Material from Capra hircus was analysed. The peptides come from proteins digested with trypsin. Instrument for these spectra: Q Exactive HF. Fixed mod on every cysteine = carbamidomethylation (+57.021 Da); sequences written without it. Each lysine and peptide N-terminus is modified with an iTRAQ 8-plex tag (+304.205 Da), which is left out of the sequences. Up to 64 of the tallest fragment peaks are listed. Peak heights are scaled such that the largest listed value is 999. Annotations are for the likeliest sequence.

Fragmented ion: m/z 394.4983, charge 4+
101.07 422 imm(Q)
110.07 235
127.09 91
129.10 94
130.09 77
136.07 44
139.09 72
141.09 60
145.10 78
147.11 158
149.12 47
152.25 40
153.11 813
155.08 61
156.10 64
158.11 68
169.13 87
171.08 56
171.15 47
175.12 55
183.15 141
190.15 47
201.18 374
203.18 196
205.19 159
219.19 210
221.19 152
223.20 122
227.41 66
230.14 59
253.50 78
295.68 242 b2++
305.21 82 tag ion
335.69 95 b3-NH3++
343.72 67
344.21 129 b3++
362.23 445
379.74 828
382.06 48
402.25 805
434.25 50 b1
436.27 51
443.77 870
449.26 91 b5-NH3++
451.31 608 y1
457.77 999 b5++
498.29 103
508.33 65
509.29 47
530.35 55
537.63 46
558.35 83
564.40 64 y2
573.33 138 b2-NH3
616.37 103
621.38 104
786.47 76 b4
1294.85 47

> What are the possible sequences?
1. ERPVQPLK: 99%